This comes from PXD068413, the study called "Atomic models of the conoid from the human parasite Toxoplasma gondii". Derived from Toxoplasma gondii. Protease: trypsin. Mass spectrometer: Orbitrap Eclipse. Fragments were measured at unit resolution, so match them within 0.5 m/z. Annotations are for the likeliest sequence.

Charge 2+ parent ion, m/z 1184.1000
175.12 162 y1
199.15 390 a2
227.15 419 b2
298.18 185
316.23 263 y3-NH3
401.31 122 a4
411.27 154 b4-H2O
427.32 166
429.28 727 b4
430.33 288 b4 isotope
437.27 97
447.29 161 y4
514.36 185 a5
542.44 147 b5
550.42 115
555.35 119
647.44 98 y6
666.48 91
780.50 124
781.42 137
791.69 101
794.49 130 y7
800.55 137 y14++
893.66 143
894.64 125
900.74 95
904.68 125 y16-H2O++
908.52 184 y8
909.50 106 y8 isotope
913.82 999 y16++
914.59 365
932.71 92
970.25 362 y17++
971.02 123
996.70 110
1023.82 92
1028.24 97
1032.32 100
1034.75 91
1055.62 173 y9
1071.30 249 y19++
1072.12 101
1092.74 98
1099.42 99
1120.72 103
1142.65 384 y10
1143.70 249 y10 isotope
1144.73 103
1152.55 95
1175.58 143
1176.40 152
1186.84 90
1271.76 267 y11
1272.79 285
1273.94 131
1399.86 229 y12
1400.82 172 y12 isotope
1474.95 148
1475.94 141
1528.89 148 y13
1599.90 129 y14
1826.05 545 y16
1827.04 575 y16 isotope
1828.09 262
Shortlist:
#1 IISDIPEAEKESFNFTVNSAR: 0.99
Precursor error: +4.2 ppm
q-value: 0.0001
From protein: Nuclear factor NF7 (TGME49_248810, S8ES02)
Species: Toxoplasma gondii
Precursor neutral mass: 2366.185 Da